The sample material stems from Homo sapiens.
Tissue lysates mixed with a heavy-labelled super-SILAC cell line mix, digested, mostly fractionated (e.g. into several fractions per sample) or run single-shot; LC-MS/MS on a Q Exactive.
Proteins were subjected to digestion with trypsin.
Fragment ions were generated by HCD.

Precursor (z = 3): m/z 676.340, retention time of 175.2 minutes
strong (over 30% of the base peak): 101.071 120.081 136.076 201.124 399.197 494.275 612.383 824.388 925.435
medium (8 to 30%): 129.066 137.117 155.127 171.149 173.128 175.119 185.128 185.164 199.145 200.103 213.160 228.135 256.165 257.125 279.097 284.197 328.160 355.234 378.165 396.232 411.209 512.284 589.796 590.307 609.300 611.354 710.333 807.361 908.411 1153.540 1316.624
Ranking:
1) GAQAAIVVYDITNTDTFAR via the M+1 peak (90%)
Chemical formula: C89H140N24O30; Share of listed intensity explained: 74%; Bond coverage: 14 of 18; Order taken from the database: G1-A2, D10-I11, T16-A18
Assignments: 175.119: y(1) | 494.275: y(4) | 609.300: y(5) | 710.333: y(6) | 824.388: y(7) | 925.435: y(8) | 1153.540: y(10) | 1316.624: y(11) | 129.066: b(2) | 257.125: b(3) | 328.160: b(4) | 399.197: b(5) | 512.284: b(6) | 611.354: b(7) | 807.361: y(7)-NH3 | 908.411: y(8)-NH3 | 101.071: a(2) | 171.149: internal VV-CO | 185.128: internal AI | 185.164: internal IV-CO | 199.145: internal VV | 200.103: internal AQ | 213.160: internal IV | 256.165: internal AAI | 279.097: internal YD | 284.197: internal AIV | 355.234: internal AAIV | 378.165: internal VYD | 120.081: imm. F | 136.076: imm. Y